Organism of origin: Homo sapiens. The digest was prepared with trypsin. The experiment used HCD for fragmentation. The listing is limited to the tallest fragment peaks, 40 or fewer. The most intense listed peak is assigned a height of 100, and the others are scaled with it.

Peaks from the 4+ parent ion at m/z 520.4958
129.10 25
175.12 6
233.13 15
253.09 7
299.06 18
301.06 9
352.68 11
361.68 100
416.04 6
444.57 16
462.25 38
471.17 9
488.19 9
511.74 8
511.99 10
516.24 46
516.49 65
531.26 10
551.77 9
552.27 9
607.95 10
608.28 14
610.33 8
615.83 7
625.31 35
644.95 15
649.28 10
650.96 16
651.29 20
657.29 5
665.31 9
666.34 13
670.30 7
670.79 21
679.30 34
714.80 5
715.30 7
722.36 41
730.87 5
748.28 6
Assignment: KEDDMETKKDHPYTWR (confident)
Molecular formula: C90H135N25O30S | Calculated mass: 2077.9527 Da | Error: +0.7 ppm | Matched intensity: 78% | Bond coverage: 10 of 15 | Source protein: Protein phosphatase methylesterase 1 (PPME1, Q9Y570) | Location: 273-288 | Protein's organism: Homo sapiens | Neutral mass: 2077.954 Da
Interpreted peaks:
y1	175.12
y3	462.25
y4	625.31
y5	722.36
y5^2+	361.68
y8^2+	551.77
y10^2+	666.34
y10^3+	444.57
y11^2+	730.87
y12^3+	531.26
y14^3+	607.95
y15^3+	650.96
b4	488.19
b6	748.28
b11^2+	679.30
y4-NH3	608.28
y5-H2O^2+	352.68
b4-NH3	471.17
b11-H2O^2+	670.30
b11-NH3^2+	670.79
prec-NH3^4+	516.24
internal DH	253.09
prec-NH3^4+ isotope	516.49
y8^2+ isotope	552.27
y15^3+ isotope	651.29